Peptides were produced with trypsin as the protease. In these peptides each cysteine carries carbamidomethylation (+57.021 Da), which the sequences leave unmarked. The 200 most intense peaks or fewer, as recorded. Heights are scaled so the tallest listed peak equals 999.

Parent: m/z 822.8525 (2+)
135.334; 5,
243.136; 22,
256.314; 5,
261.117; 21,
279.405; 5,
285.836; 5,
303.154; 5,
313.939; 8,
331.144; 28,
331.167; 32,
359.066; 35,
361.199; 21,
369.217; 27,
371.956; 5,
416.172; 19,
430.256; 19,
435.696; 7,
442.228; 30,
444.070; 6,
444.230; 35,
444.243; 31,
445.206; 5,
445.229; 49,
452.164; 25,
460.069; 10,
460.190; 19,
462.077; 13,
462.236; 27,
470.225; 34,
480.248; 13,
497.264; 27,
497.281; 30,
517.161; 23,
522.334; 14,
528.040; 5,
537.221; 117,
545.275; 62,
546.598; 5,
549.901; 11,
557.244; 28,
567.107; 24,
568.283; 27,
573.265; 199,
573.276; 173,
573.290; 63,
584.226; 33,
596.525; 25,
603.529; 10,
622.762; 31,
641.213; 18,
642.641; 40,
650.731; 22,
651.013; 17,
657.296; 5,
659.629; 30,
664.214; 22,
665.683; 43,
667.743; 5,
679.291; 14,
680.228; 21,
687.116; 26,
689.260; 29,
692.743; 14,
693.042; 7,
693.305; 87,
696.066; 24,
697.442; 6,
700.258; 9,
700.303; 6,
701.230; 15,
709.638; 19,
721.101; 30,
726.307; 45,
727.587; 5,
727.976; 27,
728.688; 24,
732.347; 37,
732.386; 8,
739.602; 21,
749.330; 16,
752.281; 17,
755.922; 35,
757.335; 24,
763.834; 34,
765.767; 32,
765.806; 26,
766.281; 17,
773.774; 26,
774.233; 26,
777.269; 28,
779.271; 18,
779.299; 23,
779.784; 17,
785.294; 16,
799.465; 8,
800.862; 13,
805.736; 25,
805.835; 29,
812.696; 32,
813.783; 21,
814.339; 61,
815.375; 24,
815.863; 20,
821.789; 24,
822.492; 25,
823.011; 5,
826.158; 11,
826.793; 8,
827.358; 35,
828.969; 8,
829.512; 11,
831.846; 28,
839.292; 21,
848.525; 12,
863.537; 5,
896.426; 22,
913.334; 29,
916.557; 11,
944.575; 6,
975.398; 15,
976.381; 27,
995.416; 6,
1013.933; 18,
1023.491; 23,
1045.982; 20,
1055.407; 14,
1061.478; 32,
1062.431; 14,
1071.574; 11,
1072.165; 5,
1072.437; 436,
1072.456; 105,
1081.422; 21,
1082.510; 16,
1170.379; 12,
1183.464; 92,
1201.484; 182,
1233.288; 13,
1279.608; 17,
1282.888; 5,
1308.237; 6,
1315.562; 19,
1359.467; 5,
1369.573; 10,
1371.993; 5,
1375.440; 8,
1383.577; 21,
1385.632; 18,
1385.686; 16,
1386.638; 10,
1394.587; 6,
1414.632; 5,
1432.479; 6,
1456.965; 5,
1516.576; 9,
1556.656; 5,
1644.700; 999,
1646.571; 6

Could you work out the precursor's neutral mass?
1643.690 Da, obtained as 2 × (m/z − 1.00728).

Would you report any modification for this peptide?
Yes, it is modified: phosphorylation on Y7.

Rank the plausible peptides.
MQALEPY[Phospho]PANESSK
Probability: 95%
Alternatives: none

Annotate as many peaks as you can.
732.347 (y7), 975.398 (y8), 1072.437 (y9), 1201.484 (y10), 693.305 (y12^2), 757.335 (y13^2), 331.144 (b3), 444.230 (b4), 573.265 (b5), 913.334 (b7), 1081.422 (b9), 1055.407 (y9-17), 1183.464 (y10-18), 303.154 (a3), 545.275 (a5), 814.339 (precursor-17^2), 1644.700 (precursor), 442.228 (internal QALE)

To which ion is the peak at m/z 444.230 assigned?
The ion at m/z 444.230 is b4, corresponding to the first 4 residues (MQAL), charge 1+.

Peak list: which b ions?
b3, b4, b5, b7 and b9.

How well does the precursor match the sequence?
Error +0.1 ppm vs. calculated m/z 822.8524.